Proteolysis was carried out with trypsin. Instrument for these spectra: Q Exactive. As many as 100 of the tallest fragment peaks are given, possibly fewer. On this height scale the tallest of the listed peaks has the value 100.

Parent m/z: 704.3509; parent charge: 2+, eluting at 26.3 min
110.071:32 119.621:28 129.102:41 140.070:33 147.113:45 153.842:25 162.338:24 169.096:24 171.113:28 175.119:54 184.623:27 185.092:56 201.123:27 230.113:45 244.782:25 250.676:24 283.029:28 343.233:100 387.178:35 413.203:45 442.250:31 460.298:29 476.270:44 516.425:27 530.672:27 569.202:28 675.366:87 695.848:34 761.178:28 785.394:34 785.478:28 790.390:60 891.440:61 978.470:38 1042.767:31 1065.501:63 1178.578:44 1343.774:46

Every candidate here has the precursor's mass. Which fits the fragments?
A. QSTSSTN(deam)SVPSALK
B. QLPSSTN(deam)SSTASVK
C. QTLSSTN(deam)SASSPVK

C
The matched b and y ions number 1 for A, 1 for B and 9 for C.

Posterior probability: 99%
Peak assignments: y1-H2O at 129.102, y1 at 147.113, int(SP) at 185.092, int(LS) at 201.123, b2 at 230.113, y3 at 343.233, b4-NH3 at 413.203, y7 at 675.366, y8 at 790.390, y9 at 891.440, y10 at 978.470, y11 at 1065.501, y12 at 1178.578